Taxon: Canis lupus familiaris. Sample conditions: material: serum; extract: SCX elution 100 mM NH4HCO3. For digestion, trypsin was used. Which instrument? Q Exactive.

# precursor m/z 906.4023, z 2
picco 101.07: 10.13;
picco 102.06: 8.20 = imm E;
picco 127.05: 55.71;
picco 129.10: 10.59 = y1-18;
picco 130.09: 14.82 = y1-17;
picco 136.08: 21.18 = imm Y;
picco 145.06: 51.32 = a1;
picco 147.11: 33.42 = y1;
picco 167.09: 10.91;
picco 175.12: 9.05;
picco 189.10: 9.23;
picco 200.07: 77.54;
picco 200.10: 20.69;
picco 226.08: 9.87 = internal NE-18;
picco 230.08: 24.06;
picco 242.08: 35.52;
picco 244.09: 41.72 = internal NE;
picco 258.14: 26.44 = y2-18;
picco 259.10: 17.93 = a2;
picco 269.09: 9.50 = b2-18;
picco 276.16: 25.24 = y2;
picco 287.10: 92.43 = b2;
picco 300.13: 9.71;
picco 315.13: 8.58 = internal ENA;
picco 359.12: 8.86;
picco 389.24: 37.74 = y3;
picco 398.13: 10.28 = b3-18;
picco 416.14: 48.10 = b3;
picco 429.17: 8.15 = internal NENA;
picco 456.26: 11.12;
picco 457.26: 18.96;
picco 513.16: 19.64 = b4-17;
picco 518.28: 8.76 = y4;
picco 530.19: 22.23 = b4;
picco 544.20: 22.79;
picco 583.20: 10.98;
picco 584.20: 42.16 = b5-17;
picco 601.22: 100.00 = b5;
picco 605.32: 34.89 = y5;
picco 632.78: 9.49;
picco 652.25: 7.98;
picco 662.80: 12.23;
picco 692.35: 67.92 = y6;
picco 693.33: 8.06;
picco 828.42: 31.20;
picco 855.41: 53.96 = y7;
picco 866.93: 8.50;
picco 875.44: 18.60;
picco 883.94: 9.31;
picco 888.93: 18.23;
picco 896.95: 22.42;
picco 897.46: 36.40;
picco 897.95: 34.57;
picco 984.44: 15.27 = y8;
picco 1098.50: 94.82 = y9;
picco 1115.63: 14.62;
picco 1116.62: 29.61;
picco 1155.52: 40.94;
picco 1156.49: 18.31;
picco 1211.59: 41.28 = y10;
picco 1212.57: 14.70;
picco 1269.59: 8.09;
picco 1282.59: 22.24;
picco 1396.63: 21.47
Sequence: D[Carbamidomethyl]NENAINEYSSELEK (confidence 0.45); [Carbamidomethyl]-DNENAINEYSSELEK (confidence 0.20); DNE[Carbamidomethyl]NAINEYSSELEK (confidence 0.10)
Same sequence; the site is what is uncertain.